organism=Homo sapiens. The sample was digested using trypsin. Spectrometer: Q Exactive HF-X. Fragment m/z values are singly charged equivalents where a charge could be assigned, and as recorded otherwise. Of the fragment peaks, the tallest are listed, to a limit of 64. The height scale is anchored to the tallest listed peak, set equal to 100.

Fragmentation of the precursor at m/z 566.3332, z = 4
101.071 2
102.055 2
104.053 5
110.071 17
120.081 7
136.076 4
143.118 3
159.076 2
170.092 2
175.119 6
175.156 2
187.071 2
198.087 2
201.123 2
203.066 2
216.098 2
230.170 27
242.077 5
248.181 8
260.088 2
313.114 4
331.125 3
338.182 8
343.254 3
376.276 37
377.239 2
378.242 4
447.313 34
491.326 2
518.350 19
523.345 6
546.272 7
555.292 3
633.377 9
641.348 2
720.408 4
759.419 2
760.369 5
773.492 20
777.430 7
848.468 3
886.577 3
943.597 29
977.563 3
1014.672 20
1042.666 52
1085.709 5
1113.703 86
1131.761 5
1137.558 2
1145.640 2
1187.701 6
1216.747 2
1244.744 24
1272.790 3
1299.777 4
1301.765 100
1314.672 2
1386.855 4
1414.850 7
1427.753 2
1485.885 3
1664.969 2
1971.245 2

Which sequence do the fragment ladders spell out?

The precursor is at m/z 566.3332, its charge is 4+, and its neutral mass is 2261.304 Da.

y-ion ladder, read starting at the C-terminus, from H2O plus a proton (19.018):
y1 376.276: +357.258 = K(+229.16)
y2 447.313: +71.037 = A
y3 518.350: +71.037 = A
y4 633.377: +115.027 = D
y5 720.408: +87.031 = S
y6 777.430: +57.022 = G
y7 848.468: +71.038 = A
Interval from the last y ion to the full peptide (MH+): 1413.84 = a gap that this step does not resolve

The b series is read from the N-terminus and starts from a proton (1.007):
b ion 773.492: +772.485 = possibly K(+229.16) + W, after taking off the terminal +229.16
b ion 886.577: +113.085 = L/I
b ion 943.597: +57.020 = G
b ion 1042.666: +99.069 = V
b ion 1113.703: +71.037 = A
b ion 1244.744: +131.041 = M
b ion 1301.765: +57.021 = G
b ion 1414.850: +113.085 = L/I
b ion 1485.885: +71.035 = A

Reading, N- to C-terminus: <gap 772.485>LGVAMGLAGSDAAK[+229.1629] (unresolved stretches are given as masses). L = Leu or Ile.

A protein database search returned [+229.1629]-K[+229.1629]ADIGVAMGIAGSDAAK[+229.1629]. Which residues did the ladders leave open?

- [+229.1629]-K[+229.1629]AD: calculated 772.485, observed 772.485
Calculated mass 2261.302 Da; observed 2261.304 Da.

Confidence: 99%
Identified fragments: 1301.765 is b9 | 1113.703 is b7 | 1042.666 is b6 | 376.276 is y1 | 447.313 is y2 | 943.597 is b5 | 230.170 is tag ion | 1244.744 is b8 | 1014.672 is a6 | 773.492 is b3 | 518.350 is y3 | 633.377 is y4 | 777.430 is y6 | 1414.850 is b10 | 104.053 is imm M | 1085.709 is a7 | 242.077 is GSD-H2O internal | 378.242 is b3-H2O++ | 1386.855 is a10 | 720.408 is y5 | 331.125 is AGSD internal | 886.577 is b4 | 1485.885 is b11 | 848.468 is y7 | 159.076 is AD-CO internal | 203.066 is SD internal | 260.088 is GSD internal | 187.071 is AD internal | 759.419 is y6-H2O | 1216.747 is a8 | 198.087 is AGS-H2O internal | 216.098 is AGS internal